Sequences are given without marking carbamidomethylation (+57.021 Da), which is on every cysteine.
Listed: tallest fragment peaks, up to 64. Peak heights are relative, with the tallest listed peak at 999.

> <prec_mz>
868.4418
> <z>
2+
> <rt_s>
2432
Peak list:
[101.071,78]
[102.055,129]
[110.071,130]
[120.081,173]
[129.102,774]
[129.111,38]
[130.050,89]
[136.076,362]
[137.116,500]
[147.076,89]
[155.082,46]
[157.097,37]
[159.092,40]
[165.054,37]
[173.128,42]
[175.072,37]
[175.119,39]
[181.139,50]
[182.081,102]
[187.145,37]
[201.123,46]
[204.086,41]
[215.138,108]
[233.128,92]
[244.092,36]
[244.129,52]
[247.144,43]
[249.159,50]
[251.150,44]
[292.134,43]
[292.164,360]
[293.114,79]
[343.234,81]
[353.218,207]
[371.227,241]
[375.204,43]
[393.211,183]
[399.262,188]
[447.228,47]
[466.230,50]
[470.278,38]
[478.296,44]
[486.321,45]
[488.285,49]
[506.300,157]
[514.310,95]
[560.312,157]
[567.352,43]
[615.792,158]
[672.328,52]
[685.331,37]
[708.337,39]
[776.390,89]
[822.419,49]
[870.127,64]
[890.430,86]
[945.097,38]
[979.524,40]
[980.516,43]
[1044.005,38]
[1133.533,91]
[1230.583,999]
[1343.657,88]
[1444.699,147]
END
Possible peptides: {"YKTLPGWNTDISNAR": "99%"}
PTMs: none | Monoisotopic mass: 1734.8689 Da | Species: Homo sapiens | Neutral mass: 1734.869 Da
Assigned peaks: 136.076 (imm Y), 155.082 (int PG), 159.092 (imm W), 173.128 (int IS-CO), 175.119 (y1), 187.145 (int TL-CO), 201.123 (int IS), 215.138 (int TL), 292.164 (b2), 343.234 (int KTL), 375.204 (b3-H2O), 393.211 (b3), 447.228 (y4), 488.285 (b4-H2O), 506.300 (b4), 560.312 (y5), 615.792 (y11(2+)), 672.328 (y12(2+)), 776.390 (y7), 890.430 (y8), 1133.533 (y10), 1230.583 (y11), 1343.657 (y12), 1444.699 (y13)

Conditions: Source species: Homo sapiens. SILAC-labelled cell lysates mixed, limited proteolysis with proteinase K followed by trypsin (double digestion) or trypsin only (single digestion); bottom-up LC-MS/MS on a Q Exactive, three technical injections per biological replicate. Fragmentation = HCD.